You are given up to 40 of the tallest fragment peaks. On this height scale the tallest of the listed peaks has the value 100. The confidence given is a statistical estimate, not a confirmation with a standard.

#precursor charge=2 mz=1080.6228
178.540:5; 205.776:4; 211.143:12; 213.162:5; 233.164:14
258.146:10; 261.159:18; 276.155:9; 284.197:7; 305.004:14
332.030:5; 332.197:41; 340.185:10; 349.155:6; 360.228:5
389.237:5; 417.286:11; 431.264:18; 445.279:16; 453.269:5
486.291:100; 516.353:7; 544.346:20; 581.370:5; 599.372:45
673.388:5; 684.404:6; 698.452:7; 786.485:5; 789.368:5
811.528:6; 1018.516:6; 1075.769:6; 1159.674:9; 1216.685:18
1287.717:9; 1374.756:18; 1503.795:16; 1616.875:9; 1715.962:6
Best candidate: FIAIVLESAGGGSFLVLPLEK
ID confidence: almost certain
Formula: C103H166N22O28
Monoisotopic mass: 2159.2242 Da
Order not fixed by the main ion series: F1-I2, G11-F14, E20-K21
Annotated peaks: y4 (486.291), y5 (599.372), b3 (332.197), b5 (544.346), b2 (261.159), y12 (1216.685), y14 (1374.756), b4 (445.279), y15 (1503.795), a2 (233.164), internal LP (211.143), a4 (417.286), internal PLE (340.185), y2-H2O (258.146), y13 (1287.717), y16 (1616.875), y11 (1159.674), y2 (276.155), y6 (698.452), internal AIV (284.197), a5 (516.353), y7 (811.528), y17 (1715.962), internal FLV (360.228), b7 (786.485), internal LPLE (453.269), y5-H2O (581.370), y3 (389.237)

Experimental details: The digesting enzyme was trypsin. The instrument in this experiment was Q Exactive HF-X; ions were fragmented by HCD.